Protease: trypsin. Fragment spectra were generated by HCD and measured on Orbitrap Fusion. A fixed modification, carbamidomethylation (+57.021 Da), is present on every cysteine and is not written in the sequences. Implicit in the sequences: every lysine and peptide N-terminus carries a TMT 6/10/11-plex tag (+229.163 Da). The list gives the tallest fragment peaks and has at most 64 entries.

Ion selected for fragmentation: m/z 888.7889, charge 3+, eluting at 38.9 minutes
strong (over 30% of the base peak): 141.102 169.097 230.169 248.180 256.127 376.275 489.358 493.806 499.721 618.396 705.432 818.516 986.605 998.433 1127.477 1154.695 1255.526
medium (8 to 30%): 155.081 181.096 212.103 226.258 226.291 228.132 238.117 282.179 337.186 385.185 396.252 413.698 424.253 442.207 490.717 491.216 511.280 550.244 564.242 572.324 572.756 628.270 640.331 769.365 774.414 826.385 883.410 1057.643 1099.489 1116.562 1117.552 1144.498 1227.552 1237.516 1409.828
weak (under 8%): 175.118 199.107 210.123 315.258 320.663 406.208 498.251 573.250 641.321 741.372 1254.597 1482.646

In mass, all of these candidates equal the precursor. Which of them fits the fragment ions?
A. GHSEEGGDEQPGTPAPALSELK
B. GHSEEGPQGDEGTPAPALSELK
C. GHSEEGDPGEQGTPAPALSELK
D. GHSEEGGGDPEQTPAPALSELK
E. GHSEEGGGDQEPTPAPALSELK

Selected: A, GHSEEGGDEQPGTPAPALSELK.

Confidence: 0.99
Identified fragments:
376.275 → y1
489.358 → y2
618.396 → y3
705.432 → y4
818.516 → y5
986.605 → y7
493.806 → y7²⁺
1057.643 → y8
1154.695 → y9
424.253 → b2
511.280 → b3
320.663 → b4²⁺
769.365 → b5
385.185 → b5²⁺
826.385 → b6
413.698 → b6²⁺
883.410 → b7
442.207 → b7²⁺
998.433 → b8
499.721 → b8²⁺
1127.477 → b9
564.242 → b9²⁺
1255.526 → b10
628.270 → b10²⁺
490.717 → b8-H2O²⁺
1237.516 → b10-H2O
396.252 → a2
741.372 → a5
141.102 → int PA-CO
155.081 → int PG
169.097 → int PA
181.096 → int TP-H2O
199.107 → int TP
238.117 → int PGT-H2O
256.127 → int PGT
282.179 → int PAL
337.186 → int PAPA
498.251 → int PALSE
230.169 → whole tag
491.216 → b8-H2O²⁺ isotope